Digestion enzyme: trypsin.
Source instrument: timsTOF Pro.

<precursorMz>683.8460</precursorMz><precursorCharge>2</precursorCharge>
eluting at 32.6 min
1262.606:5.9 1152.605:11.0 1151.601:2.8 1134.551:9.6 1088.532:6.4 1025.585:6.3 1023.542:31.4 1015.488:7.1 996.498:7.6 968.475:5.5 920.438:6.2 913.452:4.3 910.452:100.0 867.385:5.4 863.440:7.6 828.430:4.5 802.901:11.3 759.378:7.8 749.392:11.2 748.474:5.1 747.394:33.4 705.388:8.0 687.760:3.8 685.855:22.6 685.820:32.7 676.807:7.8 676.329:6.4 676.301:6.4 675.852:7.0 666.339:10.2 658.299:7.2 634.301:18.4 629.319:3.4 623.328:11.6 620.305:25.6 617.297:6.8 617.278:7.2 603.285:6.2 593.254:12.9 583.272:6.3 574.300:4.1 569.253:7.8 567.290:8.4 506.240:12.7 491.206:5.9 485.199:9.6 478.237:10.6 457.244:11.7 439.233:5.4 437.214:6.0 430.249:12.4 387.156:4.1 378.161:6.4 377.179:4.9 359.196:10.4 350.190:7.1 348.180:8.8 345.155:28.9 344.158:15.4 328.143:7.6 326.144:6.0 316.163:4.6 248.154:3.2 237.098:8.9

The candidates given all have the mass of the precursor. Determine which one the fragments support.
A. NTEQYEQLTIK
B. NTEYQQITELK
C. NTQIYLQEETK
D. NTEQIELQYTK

Answer: C (NTQIYLQEETK).

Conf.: 99%
Assignments:
ion	m/z
a3	316.16
b3-H2O	326.14
b3	344.16
y3-H2O	359.20
b4-H2O	439.23
b4	457.24
y4	506.24
y9-H2O^2	567.29
b5-NH3	603.29
y5-NH3	617.28
b5	620.31
y5	634.30
y6	747.39
y7	910.45
y8	1023.54
y9-NH3	1134.55
y9	1151.60